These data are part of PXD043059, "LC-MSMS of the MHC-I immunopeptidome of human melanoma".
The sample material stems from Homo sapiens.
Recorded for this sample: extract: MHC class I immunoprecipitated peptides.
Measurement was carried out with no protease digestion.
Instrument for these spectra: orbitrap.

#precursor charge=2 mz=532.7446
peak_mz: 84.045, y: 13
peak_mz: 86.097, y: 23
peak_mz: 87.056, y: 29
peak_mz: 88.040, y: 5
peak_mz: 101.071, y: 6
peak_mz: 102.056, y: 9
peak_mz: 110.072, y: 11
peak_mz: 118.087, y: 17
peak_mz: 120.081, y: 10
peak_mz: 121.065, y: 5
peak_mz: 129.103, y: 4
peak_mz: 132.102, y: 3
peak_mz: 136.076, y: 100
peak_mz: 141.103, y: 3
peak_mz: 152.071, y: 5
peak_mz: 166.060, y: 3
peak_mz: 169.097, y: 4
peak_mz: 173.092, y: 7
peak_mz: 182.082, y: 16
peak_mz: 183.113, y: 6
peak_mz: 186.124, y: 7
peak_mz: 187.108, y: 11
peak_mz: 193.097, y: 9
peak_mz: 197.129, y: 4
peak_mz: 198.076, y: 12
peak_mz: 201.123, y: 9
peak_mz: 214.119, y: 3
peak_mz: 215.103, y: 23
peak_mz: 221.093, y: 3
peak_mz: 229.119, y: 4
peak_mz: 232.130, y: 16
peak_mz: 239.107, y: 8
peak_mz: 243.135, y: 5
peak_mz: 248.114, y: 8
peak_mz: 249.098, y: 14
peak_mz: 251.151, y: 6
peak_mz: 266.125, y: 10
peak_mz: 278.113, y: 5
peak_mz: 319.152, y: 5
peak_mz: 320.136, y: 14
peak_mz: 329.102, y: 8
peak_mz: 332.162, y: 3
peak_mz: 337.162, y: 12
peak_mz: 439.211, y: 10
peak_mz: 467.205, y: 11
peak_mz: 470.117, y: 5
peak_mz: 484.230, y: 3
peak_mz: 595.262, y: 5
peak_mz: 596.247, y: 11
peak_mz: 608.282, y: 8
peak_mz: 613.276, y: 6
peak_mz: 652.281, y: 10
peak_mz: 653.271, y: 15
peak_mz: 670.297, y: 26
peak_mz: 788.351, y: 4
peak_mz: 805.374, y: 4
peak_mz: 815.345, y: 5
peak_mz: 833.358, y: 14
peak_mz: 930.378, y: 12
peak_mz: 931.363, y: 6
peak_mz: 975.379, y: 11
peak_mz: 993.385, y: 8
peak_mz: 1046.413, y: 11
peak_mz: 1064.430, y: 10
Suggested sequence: QHAFEGYNV (0.99)
Modifications: none | Molecular formula: C48H65N13O15 | Intensity explained: 65% | Backbone bonds with an ion: 7 of 8 | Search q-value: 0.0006 | Source protein: Kinesin-like protein KIF1A (KIF1A, Q12756) | Neutral mass: 1063.475 Da | Order not fixed by the main ion series: Q1-H2
Explained peaks:
84.05 → imm(E-H2O)
87.06 → imm(N)
101.07 → a1
102.06 → imm(E)
110.07 → imm(H)
118.09 → y1
120.08 → imm(F)
136.08 → imm(Y)
193.10 → int. GY-CO
214.12 → y2-H2O
215.10 → y2-NH3
221.09 → int. GY
232.13 → y2
248.11 → b2-H2O
249.10 → b2-NH3
266.13 → b2
278.11 → int. YN
319.15 → b3-H2O
320.14 → b3-NH3
337.16 → b3
467.21 → b4-NH3
484.23 → b4
595.26 → b5-H2O
596.25 → b5-NH3
613.28 → b5
652.28 → b6-H2O
653.27 → b6-NH3
670.30 → b6
815.35 → b7-H2O
833.36 → b7
930.38 → b8-NH3